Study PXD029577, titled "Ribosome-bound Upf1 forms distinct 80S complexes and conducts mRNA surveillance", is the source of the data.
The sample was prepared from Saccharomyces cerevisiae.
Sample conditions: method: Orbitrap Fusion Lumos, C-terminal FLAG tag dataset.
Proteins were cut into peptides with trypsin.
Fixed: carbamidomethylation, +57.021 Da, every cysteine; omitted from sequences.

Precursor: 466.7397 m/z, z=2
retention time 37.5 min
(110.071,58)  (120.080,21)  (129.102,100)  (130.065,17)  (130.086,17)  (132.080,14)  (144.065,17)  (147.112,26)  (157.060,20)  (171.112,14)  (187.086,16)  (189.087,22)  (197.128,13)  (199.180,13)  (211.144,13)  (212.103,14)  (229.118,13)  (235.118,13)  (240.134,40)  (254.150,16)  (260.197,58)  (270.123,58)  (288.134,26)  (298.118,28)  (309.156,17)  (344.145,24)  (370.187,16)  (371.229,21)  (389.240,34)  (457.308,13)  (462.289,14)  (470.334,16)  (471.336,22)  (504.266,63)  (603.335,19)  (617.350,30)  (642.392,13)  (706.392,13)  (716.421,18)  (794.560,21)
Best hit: EWIDEKL
Est. probability: 99%
Calculated mass: 931.4651 Da | Matched intensity: 26% | Backbone bonds with an ion: 4 of 6 | Source protein: Signal recognition particle receptor subunit beta (SRP102, P36057) | Location: 238-244 | Precursor neutral mass: 931.465 Da | Order not shown by the fragments: E1-W2, K6-L7
Interpreted peaks: y2 = 260.197, a2 = 288.134, b2-H2O = 298.118, y3-H2O = 371.229, y3 = 389.240, y4 = 504.266, y5 = 617.350